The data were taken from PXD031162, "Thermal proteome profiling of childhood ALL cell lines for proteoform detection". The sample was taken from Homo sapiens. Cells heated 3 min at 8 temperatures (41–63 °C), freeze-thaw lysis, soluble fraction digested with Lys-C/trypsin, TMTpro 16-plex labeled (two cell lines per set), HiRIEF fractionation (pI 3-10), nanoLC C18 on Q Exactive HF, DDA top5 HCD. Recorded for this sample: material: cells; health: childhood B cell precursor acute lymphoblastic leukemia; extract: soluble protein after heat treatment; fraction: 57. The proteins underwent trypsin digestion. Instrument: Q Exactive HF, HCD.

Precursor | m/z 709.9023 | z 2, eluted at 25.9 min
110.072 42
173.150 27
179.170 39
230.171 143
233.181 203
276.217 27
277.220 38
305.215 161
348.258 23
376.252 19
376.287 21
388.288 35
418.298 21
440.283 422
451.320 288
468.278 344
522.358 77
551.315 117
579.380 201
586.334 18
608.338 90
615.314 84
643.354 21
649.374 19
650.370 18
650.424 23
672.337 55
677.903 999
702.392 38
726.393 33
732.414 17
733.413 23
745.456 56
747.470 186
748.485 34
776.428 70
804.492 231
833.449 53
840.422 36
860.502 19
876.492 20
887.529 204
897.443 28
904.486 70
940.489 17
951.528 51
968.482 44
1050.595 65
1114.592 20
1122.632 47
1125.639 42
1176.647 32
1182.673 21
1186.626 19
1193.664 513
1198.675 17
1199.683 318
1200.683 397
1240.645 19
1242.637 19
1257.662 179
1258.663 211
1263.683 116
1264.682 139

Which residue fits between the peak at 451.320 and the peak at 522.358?
Observed difference: 71.038. Matching residue: alanine (A). Residue mass: 71.037.

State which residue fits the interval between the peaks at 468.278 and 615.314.
Gap 147.036: methionine (M) with oxidation, residue mass 147.035.

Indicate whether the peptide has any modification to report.
Yes. On the peptide: a TMTpro tag on the N-terminus, oxidation on M2 and a TMTpro tag on K8.

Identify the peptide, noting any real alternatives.
[TMTpro]-YM[Oxidation]GPAGAK[TMTpro], probability 99%

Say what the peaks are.
677.903 is precursor-CH4SO++; 440.283 is a1; 468.278 is b1; 451.320 is y1; 804.492 is y6; 887.529 is y7-CH4SO; 579.380 is y3; 747.470 is y5; 305.215 is cleaved tag; 551.315 is b2-CH4SO; 608.338 is b3-CH4SO; 615.314 is b2; 522.358 is y2; 904.486 is b7-CH4SO; 776.428 is b5-CH4SO; 672.337 is b3; 833.449 is b6-CH4SO; 951.528 is y7; 968.482 is b7; 840.422 is b5; 897.443 is b6; 940.489 is a7

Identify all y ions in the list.
y1, y2, y3, y5, y6 and y7.

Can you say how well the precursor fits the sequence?
theoretical_mz=709.9015; error=+1.1 ppm.

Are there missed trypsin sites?
Missed sites: 0.

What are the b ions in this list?
b1, b2, b3, b5, b6 and b7.